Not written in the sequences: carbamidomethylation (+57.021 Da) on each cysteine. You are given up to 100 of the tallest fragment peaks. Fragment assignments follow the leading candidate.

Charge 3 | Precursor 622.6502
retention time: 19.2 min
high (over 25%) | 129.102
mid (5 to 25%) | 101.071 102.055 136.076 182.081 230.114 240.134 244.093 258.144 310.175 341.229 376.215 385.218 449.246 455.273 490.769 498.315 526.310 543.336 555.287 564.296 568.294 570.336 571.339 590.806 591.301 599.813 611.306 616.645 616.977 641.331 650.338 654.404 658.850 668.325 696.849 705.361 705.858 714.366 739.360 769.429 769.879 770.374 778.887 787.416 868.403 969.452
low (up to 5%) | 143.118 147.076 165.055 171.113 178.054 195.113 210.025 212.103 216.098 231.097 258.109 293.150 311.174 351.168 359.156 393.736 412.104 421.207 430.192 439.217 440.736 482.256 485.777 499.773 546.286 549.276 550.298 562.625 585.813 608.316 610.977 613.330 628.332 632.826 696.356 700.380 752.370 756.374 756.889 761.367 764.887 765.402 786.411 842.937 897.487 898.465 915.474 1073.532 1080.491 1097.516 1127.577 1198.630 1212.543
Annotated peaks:
182.08,y1 +Y
310.18,y2 +K
439.22,y3 +E
668.33,y5 +TQ
739.36,y6 +A
868.40,y7 +E
969.45,y8 +T
1097.52,y9 +Q
1212.54,y10 +D
341.23,b3 +RAI
455.27,b4 +N
526.31,b5 +A
654.40,b6 +K
769.43,b7 +D
385.22,b7++
897.49,b8 +Q
449.25,b8++
499.77,b9++ +T
1127.58,b10 +E
564.30,b10++
1198.63,b11 +A
599.81,b11++
650.34,b12++ +T
714.37,b13++ +Q
778.89,b14++ +E
842.94,b15++ +K
293.15,y2-NH3
147.08,y2-NH3++
421.21,y3-H2O
549.28,y4-H2O
1080.49,y9-NH3
376.22,b7-H2O++
440.74,b8-NH3++
490.77,b9-H2O++
555.29,b10-H2O++
590.81,b11-H2O++
591.30,b11-NH3++
641.33,b12-H2O++
705.36,b13-H2O++
705.86,b13-NH3++
769.88,b14-H2O++
770.37,b14-NH3++
498.32,a5
616.65,precursor-H2O+++
616.98,precursor-NH3+++
212.10,int. QT-H2O
216.10,int. DQ-CO
230.11,int. QT
231.10,int. TE
240.13,int. EK-H2O
244.09,int. DQ
258.11,int. QE
258.14,int. EK
359.16,int. QTE
430.19,int. QTEA
101.07,immonium Q
102.06,immonium E
136.08,immonium Y
Putative peptide: RAINAKDQTEATQEKY
Certainty: confident
Lower-ranked matches: none
Mods: none | Precursor mass error: +0.5 ppm | Matched intensity: 63% | Bonds covered: 13 of 15 | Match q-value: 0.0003 | Protein: Oxysterol-binding protein-related protein 8 (OSBPL8, Q9BZF1) | Species: Homo sapiens | Specificity: one end was not made by the enzyme | Residues the ladder does not order: R1-I3

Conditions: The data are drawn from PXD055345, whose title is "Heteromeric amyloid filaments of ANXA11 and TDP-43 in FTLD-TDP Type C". The sample under study is from Homo sapiens. Sample conditions: material: prefrontal cortex, sarkosyl-insoluble filament extract; clinical group: FTLD-TDP type C; extract: sarkosyl-insoluble, chymotrypsin digest; fraction: 1. Proteolysis: chymotrypsin. Spectra from Q Exactive Plus, fragmentation method HCD.